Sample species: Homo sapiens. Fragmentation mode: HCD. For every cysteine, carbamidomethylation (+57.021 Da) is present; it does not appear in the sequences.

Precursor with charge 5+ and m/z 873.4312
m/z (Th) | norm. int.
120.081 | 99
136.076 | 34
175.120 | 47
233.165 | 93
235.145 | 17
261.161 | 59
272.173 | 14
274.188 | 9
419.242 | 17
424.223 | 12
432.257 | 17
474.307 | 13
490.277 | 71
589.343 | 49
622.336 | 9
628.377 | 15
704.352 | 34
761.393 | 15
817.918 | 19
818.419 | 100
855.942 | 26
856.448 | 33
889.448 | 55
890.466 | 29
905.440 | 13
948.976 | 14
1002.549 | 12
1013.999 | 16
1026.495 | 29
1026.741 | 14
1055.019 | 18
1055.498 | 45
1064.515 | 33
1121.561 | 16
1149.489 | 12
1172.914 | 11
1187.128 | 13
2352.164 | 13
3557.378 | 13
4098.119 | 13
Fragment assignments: y1 +R = 175.120 | y2 +P = 272.173 | y3 +F = 419.242 | y4 +A = 490.277 | y5 +V = 589.343 | y7 +GD = 761.393 | y8 +G = 818.419 | y9 +A = 889.448 | y10 +L = 1002.549 | y29^3 = 1064.515 | int(LF-28) = 233.165 | int(LF) = 261.161 | int(LFY) = 424.223 | imm F = 120.081 | imm Y = 136.076
Sequence: LRERAHDGVHFERLFYVGDGANDFCPMGLLAGGDVAFPR as its M+1 isotope
Confidence: 0.90
Competing matches: none
Modified residues: only the fixed ones
Molecular formula: C194H289N57O55S2
Monoisotopic mass: 4361.1011 Da
Share of listed intensity explained: 61%
Cleavages seen: 10 of 38
Protein match: Phosphoethanolamine/phosphocholine phosphatase (PHOSPHO1, Q8TCT1)
Protein positions: 185-223
Precursor neutral mass: 4362.120 Da (M+1 peak)
Residues whose order the peaks leave open: L1-H10, F11-L29, G33-D34